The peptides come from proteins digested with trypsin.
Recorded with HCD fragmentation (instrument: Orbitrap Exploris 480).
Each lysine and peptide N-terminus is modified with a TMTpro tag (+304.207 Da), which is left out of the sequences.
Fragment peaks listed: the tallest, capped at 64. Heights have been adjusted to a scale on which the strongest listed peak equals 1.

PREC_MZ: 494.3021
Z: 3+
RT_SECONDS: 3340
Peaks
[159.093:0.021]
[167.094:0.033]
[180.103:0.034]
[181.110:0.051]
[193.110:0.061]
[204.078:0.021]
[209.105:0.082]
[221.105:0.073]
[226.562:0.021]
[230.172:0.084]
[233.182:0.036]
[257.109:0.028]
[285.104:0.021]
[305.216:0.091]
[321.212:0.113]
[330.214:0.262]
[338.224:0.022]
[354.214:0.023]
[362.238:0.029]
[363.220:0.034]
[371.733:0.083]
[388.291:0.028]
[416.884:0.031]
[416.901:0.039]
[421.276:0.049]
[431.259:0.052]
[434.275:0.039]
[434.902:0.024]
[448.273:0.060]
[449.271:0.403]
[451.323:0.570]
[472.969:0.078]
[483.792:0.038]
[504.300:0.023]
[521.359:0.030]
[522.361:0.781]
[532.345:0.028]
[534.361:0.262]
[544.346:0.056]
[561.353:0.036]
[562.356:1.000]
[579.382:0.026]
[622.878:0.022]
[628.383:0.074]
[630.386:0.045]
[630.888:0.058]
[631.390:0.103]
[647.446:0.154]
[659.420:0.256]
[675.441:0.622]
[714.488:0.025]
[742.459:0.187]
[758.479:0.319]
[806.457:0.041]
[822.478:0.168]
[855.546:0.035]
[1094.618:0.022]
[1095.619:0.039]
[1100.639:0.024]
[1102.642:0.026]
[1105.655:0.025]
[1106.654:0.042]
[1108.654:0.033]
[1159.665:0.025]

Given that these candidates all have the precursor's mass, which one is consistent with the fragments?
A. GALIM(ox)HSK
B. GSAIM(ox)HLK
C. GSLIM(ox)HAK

Option C. For the b and y ions, the match counts are 2 for A, 3 for B and 10 for C.

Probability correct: 0.99
Fragment matches:
  451.32 y1 +K
  522.36 y2 +A
  659.42 y3 +H
  330.21 y3++
  806.46 y4 +M(ox)
  362.24 b1 +G
  449.27 b2 +S
  562.36 b3 +L
  675.44 b4 +I
  822.48 b5 +M(ox)
  742.46 y4-CH4SO
  855.55 y5-CH4SO
  1102.64 y7-NH3
  431.26 b2-H2O
  544.35 b3-H2O
  758.48 b5-CH4SO
  421.28 a2
  534.36 a3
  647.45 a4
  472.97 precursor-CH4SO+++
  181.11 HA-CO internal
  209.11 HA internal
  257.11 M(ox)H-CO internal
  285.10 M(ox)H internal
  305.22 tag ion